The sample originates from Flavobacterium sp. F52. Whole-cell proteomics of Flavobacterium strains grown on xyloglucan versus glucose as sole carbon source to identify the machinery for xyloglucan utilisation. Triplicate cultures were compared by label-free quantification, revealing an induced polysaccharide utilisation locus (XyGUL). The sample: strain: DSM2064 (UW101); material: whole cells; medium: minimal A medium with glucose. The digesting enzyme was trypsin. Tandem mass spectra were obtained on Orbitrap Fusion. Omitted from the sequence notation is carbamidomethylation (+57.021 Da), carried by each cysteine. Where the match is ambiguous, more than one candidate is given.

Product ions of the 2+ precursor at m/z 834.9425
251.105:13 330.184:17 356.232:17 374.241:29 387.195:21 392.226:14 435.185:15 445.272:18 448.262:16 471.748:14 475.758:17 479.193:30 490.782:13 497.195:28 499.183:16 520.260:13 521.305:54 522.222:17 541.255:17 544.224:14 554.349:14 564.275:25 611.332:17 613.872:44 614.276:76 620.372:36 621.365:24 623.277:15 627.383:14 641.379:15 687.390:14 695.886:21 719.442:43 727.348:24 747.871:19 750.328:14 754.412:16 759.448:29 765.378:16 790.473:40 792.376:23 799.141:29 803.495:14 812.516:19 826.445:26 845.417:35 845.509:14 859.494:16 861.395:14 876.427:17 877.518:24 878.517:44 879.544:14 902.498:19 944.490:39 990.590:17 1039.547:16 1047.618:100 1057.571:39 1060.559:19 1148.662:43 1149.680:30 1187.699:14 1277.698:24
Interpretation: DYIETGLSAVVFGLGK
Assignment confidence: 99%
Modifications: none; Elemental formula: C77H121N17O24; Cleavages seen: 10 of 15; Observed mass: 1667.870 Da; Order not shown by the fragments: D1-I3, G13-K16
Fragment matches: y(4) at 374.241 | y(5) at 521.305 | y(6) at 620.372 | y(7) at 719.442 | y(8) at 790.473 | y(9) at 877.518 | y(10) at 990.590 | y(11) at 1047.618 | y(12) at 1148.662 | y(13) at 1277.698 | b(7) at 792.376 | y(9)-H2O at 859.494 | y(14)-NH3++ at 687.390 | b(8)-H2O at 861.395 | a(2) at 251.105 | precursor-NH3++ at 826.445